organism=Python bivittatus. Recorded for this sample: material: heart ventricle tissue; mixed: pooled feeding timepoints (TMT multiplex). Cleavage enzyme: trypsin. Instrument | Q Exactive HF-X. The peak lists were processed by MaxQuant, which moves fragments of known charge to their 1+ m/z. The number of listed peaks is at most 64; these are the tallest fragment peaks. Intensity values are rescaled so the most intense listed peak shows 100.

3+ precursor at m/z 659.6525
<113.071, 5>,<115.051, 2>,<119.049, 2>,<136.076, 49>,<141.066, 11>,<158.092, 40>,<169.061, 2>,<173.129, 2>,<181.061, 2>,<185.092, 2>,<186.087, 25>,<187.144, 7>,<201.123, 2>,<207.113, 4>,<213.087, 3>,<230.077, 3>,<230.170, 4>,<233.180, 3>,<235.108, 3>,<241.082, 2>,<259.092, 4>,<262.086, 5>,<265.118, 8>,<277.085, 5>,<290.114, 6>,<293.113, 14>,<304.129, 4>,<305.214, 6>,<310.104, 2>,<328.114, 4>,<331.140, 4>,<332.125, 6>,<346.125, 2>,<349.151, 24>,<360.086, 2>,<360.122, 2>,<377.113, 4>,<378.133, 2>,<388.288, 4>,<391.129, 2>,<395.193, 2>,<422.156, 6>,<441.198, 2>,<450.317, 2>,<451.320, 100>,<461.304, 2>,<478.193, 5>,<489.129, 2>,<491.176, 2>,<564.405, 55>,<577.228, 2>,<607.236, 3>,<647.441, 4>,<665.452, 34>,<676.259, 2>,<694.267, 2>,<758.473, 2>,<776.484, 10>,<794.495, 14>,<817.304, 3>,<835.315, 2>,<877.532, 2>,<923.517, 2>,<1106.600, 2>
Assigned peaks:
451.320: y1
564.405: y2
136.076: imm(Y)
158.092: a2
665.452: y3
186.087: b2
349.151: b3
794.495: y4
293.113: internal YE
776.484: y4-H2O
265.118: internal YE-CO
332.125: b3-NH3
422.156: internal YEE
305.214: tag ion
277.085: internal M(ox)E
478.193: b4
262.086: internal NM(ox)
207.113: internal AY-CO
331.140: b3-H2O
259.092: internal EE
328.114: internal EES-H2O
377.113: internal DNM(ox)
647.441: y3-H2O
607.236: b5
235.108: internal AY
230.077: internal DN
173.129: internal SL-CO
391.129: internal NM(ox)E
346.125: internal EES
360.122: internal M(ox)ET-H2O
201.123: internal SL
241.082: internal EE-H2O
378.133: internal M(ox)ET
923.517: y5-H2O
877.532: y5-CH4SO
1106.600: y7-CH4SO
694.267: b6
676.259: b6-H2O
169.061: b2-NH3
Candidate: NAYEESLDNM(ox)ETLK(tmtpro) [0.99]
Mods: oxidation on M10 and a TMTpro tag on K14
Error: -0.6 ppm
Bonds covered: 9 of 13
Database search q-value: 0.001
Protein match: Myosin heavy chain, cardiac muscle isoform isoform X3 (LOC103050634, A0A9F2QWV4)
Protein positions: 1576-1589
Observed mass: 1975.936 Da
Residues the ladder does not order: N1-A2, L7-M10